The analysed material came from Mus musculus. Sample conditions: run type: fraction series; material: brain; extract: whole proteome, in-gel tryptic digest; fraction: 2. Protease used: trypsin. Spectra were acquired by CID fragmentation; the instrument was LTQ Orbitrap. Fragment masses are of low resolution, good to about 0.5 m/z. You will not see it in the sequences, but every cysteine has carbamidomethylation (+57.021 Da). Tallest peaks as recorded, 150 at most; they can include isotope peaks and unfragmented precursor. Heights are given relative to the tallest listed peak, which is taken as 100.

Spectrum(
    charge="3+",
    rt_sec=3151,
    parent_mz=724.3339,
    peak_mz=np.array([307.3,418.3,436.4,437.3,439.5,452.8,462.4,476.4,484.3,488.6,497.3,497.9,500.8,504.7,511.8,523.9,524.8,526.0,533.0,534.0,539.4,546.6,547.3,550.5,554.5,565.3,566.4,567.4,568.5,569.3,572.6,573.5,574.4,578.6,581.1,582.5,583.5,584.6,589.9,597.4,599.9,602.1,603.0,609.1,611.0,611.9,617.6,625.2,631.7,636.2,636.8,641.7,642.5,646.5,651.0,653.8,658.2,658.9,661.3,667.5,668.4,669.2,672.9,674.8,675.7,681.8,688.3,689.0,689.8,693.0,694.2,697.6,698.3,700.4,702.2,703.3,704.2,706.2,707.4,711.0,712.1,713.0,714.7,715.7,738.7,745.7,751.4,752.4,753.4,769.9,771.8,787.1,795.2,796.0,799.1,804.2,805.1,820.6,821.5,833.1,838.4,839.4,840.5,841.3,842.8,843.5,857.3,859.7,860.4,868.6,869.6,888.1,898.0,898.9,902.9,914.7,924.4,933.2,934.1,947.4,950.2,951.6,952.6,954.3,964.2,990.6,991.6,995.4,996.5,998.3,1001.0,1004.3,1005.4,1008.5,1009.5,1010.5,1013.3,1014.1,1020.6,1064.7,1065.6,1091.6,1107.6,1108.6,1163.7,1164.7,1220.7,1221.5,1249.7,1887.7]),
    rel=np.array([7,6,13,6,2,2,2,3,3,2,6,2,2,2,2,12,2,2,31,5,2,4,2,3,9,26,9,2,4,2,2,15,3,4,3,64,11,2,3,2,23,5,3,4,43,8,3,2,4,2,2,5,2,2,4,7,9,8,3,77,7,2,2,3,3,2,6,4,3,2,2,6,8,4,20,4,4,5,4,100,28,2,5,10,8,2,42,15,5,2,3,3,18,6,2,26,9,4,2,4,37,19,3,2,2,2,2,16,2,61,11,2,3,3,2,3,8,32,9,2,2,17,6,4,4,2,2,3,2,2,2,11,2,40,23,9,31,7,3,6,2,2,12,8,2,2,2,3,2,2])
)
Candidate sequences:
1. DAHLPPGSM[+15.9949]AAVGLSWEECK - 99%
PTMs: oxidation on M9 | Precursor error: -1.1 ppm | Explained intensity: 66%
Explained peaks:
* 307.3 = y(2)+
* 418.3 = y(3)-H2O+
* 436.4 = y(3)+
* 497.3 = b(10)++
* 523.9 = b(11)-H2O++
* 533.0 = b(11)++
* 554.5 = y(9)++
* 565.3 = y(4)+
* 566.4 = y(4)+ M+1
* 573.5 = b(12)-H2O++
* 582.5 = b(12)++
* 589.9 = y(10)++
* 611.0 = b(13)++
* 667.5 = b(14)++
* 702.2 = b(15)-H2O++
* 711.0 = b(15)++
* 751.4 = y(5)+
* 752.4 = y(5)+ M+1
* 795.2 = b(16)-H2O++
* 804.2 = b(16)++
* 838.4 = y(6)+
* 839.4 = y(6)+ M+1
* 859.7 = b(17)-H2O++ or y(16)-NH3++
* 868.6 = b(17)++
* 924.4 = y(17)++ or b(18)-H2O++
* 933.2 = b(18)++
* 951.6 = y(7)+
* 952.6 = y(7)+ M+1
* 1004.3 = b(19)-H2O++
* 1008.5 = y(8)+
* 1009.5 = y(8)+ M+1
* 1013.3 = b(19)++
* 1064.7 = b(11)+
* 1065.6 = b(11)+ M+1
* 1107.6 = y(9)+
* 1108.6 = y(9)+ M+1
* 1163.7 = b(12)+
* 1220.7 = b(13)+
* 1249.7 = y(11)+